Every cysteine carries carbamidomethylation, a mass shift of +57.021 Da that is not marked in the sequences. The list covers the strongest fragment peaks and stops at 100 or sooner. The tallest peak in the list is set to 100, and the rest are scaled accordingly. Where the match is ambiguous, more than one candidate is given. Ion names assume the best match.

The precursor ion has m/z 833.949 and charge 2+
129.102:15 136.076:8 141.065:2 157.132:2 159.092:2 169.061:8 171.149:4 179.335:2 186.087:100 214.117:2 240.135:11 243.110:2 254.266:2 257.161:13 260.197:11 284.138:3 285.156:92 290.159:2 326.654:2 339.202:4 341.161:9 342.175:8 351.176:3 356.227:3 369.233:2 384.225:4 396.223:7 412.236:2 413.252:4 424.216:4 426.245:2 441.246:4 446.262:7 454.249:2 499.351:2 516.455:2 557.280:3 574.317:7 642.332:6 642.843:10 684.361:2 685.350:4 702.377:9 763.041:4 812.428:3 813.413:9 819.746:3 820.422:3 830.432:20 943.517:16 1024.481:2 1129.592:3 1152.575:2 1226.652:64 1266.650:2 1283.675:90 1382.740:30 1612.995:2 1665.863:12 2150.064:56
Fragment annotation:
- 260.197: y2
- 446.262: y4
- 574.317: y5
- 702.377: y6
- 830.432: y7
- 943.517: y8
- 1129.592: y9
- 1226.652: y10
- 1283.675: y11
- 642.332: y11²⁺
- 1382.740: y12
- 186.087: b2
- 285.156: b3
- 384.225: b4
- 441.246: b5
- 684.361: y6-H2O
- 685.350: y6-NH3
- 812.428: y7-H2O
- 813.413: y7-NH3
- 1266.650: y11-NH3
- 169.061: b2-NH3
- 424.216: b5-NH3
- 257.161: a3
- 356.227: a4
- 413.252: a5
- 214.117: int. NV
- 284.138: int. PW
- 341.161: int. GPW
- 159.092: imm(W)
Peptide: ANVVGPWIQQQGEKL 0.99
Modifications: none
Chemical formula: C75H119N21O22
Explained intensity: 75%
Bonds covered: 11 of 14
Measured neutral mass: 1665.883 Da
Specificity: one end was not made by the enzyme
Order taken from the database: A1-N2, G12-E13, K14-L15

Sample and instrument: Sample source (organism): Nematostella vectensis. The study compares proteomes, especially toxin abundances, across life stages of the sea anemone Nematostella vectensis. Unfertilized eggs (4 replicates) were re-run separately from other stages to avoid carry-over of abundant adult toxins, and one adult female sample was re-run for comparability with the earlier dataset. Peptides were produced with trypsin as the protease. Acquired on Q Exactive. Where isotope peaks gave a fragment's charge, it was converted to its singly charged m/z.